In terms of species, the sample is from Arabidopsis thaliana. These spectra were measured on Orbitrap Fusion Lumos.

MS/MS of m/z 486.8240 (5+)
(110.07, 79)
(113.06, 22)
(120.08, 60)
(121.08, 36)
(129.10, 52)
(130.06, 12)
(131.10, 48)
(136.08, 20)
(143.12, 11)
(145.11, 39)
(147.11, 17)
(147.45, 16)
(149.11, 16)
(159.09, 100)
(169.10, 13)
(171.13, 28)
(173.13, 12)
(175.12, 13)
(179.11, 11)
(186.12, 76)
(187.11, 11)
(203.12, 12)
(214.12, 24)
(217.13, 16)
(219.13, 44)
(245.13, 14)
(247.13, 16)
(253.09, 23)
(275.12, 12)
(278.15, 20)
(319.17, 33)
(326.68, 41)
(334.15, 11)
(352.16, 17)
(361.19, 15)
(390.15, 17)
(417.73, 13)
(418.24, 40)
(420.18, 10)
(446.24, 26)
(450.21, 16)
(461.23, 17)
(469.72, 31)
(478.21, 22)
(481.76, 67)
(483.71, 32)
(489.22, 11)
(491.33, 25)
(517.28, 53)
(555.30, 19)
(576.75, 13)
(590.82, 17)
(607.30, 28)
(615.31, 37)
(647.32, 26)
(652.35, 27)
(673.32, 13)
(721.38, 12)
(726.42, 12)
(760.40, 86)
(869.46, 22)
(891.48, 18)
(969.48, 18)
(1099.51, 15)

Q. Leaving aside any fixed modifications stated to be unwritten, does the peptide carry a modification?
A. Yes, the peptide carries phosphorylation on S16.

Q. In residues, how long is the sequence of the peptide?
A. Residues: 22.

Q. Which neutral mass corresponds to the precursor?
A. A neutral mass of 2429.084 Da follows from (m/z − 1.00728) × 5.

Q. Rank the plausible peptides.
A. VDHHPGEGHWFAAGLS[+79.9663]PHVSGR
ID confidence: very high

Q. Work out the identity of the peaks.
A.
- y1, 175.12
- y3, 319.17
- y4, 418.24
- y5, 555.30
- y5++, 278.15
- y6, 652.35
- y6++, 326.68
- b3, 352.16
- b4, 489.22
- b9++, 483.71
- b10++, 576.75
- y7-H3PO4, 721.38
- y7-H3PO4++, 361.19
- y8-H3PO4++, 417.73
- y9-H3PO4, 891.48
- y9-H3PO4++, 446.24
- y10-H3PO4++, 481.76
- y11-H3PO4++, 517.28
- y12-H3PO4++, 590.82
- b3-H2O, 334.15
- a2, 187.11
- a4, 461.23
- internal-HH-CO, 247.13
- internal-DH, 253.09
- internal-HH, 275.12
- internal-DHH, 390.15
- internal-PGEGH, 478.21
- imm H, 110.07
- imm F, 120.08
- imm W, 159.09

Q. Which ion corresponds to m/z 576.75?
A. The m/z 576.75 peak is b10++, meaning the first 10 residues (VDHHPGEGHW), charge 2+.

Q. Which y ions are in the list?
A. y1, y3, y4, y5 and y6.

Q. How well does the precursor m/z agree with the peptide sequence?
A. Calculated m/z 486.8236 implies an error of +0.9 ppm.

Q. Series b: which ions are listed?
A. b3, b4, b9 and b10.